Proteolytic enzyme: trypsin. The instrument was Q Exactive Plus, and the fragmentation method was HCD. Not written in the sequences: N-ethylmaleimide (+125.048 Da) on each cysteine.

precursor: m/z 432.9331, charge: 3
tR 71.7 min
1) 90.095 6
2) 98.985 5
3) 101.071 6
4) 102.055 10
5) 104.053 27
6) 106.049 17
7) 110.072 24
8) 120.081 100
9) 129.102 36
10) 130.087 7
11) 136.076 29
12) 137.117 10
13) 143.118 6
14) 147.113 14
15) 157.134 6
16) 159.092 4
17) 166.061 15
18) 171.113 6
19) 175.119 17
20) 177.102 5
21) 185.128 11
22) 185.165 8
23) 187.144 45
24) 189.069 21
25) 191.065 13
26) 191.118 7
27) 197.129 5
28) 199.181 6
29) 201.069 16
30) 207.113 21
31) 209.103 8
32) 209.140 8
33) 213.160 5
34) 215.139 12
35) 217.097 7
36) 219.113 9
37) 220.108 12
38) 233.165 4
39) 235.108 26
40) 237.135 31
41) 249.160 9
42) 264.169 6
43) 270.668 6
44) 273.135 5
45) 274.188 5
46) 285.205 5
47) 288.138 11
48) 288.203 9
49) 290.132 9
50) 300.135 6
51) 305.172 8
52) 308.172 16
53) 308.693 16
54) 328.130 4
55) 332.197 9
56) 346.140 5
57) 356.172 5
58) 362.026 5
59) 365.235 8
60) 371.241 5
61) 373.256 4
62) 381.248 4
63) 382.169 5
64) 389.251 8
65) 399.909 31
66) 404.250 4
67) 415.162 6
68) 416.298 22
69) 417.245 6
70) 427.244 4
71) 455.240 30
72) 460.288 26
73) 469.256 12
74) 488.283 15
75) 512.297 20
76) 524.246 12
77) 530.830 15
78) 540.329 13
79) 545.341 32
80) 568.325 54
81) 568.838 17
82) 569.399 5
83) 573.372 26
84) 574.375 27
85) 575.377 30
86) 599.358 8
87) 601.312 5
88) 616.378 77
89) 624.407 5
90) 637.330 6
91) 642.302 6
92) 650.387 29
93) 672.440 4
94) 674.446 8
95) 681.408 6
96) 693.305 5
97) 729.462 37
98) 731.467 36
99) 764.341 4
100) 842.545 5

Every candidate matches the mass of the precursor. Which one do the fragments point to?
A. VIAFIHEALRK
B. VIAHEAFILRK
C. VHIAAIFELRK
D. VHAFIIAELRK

Candidate D: VHAFIIAELRK.

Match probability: 0.99
What each peak is: 120.081: F immonium; 616.378: y_5; 568.325: b_5; 729.462: y_6; 129.102: y_1-H2O; 545.341: y_4; 399.909: y_10^3; 237.135: b_2; 455.240: b_4; 110.072: H immonium; 416.298: y_3; 308.172: b_3; 308.693: y_5^2; 530.830: y_9^2; 147.113: y_1; 540.329: a_5; 469.256: internal-HAFI; 102.055: E immonium; 332.197: internal-AFI; 365.235: y_6^2; 209.140: a_2; 599.358: y_10^2; 130.087: y_1-NH3; 681.408: b_6; 264.169: y_4-H2O^2; 285.205: y_2-H2O; 842.545: y_7; 356.172: internal-HAF; 427.244: a_4